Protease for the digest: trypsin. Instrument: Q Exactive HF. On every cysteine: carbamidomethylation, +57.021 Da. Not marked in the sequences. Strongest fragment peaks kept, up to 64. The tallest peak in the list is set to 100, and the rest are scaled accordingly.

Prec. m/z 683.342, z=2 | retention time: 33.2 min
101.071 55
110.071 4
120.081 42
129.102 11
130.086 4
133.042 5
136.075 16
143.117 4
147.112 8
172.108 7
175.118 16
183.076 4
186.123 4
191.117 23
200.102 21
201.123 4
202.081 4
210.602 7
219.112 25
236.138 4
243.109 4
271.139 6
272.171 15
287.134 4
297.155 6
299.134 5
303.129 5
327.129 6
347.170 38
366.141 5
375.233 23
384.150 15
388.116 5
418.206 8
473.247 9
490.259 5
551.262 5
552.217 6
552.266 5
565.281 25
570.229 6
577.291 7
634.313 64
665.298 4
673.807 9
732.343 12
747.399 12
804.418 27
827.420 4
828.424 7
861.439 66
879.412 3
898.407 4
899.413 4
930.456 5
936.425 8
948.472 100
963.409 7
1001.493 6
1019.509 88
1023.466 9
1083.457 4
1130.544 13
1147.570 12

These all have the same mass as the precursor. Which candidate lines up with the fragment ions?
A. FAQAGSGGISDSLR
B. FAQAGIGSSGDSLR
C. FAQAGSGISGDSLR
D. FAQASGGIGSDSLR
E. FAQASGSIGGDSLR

FAQASGGIGSDSLR, option D. How many b and y ions match? 12 for A, 10 for B, 12 for C, 14 for D and 11 for E.

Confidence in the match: firm
Peak assignments: 101.071 is imm(Q), 120.081 is imm(F), 172.108 is int(AQ-CO), 175.118 is y1, 191.117 is a2, 200.102 is int(AQ), 201.123 is int(SL), 202.081 is int(SGG), 219.112 is b2, 271.139 is int(AQA), 287.134 is int(QAS), 347.170 is b3, 375.233 is y3, 418.206 is b4, 490.259 is y4, 565.281 is y12-H2O²⁺, 577.291 is y5, 634.313 is y6, 747.399 is y7, 804.418 is y8, 861.439 is y9, 930.456 is y10-H2O, 948.472 is y10, 1001.493 is y11-H2O, 1019.509 is y11, 1130.544 is y12-NH3, 1147.570 is y12